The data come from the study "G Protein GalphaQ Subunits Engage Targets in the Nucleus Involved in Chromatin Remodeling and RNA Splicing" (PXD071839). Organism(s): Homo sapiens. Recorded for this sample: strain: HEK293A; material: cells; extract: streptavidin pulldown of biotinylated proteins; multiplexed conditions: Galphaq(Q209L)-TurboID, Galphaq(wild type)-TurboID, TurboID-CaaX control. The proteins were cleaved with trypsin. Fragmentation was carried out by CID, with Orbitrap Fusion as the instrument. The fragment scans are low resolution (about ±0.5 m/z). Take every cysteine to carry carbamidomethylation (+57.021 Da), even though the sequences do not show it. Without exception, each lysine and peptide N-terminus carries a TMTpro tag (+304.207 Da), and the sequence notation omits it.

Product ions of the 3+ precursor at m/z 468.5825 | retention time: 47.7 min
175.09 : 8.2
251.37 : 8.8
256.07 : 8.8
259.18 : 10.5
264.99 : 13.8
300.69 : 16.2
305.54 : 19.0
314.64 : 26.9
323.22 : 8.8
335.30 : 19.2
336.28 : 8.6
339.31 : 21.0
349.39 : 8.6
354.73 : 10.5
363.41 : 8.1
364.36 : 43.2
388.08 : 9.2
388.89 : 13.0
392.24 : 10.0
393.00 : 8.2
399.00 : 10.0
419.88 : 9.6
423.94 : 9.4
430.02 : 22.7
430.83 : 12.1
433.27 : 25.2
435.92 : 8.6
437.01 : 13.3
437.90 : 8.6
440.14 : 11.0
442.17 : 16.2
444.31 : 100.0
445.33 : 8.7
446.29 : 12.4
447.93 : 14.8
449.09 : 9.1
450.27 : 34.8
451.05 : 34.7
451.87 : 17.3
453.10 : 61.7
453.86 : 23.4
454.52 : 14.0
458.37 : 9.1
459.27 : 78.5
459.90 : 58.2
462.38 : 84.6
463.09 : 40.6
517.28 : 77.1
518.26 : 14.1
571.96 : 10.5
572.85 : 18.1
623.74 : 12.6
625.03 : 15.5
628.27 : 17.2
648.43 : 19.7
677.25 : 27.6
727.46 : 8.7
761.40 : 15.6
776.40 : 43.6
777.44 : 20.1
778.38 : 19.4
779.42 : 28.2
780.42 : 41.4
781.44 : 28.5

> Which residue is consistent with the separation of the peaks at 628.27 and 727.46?
The spacing comes out at 99.19. That corresponds to valine (V), residue mass 99.07.

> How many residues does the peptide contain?
Its length is 10 residues.

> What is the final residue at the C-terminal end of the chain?
Arginine (R).

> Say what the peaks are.
444.31: b5 2+, 517.28: y5, 776.40: y7, 364.36: b4 2+, 677.25: y6, 339.31: y6 2+, 777.44: y7 13C, 628.27: b3, 442.17: b1, 518.26: y5 13C, 388.89: y7 2+, 259.18: y5 2+, 571.96: b8 2+, 727.46: b4, 175.09: y1

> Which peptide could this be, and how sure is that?
HSVVCPASSR - firm

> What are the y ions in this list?
y1, y5, y6 and y7.

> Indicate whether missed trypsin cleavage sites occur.
No.

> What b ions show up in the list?
b1, b3, b4, b5 and b8.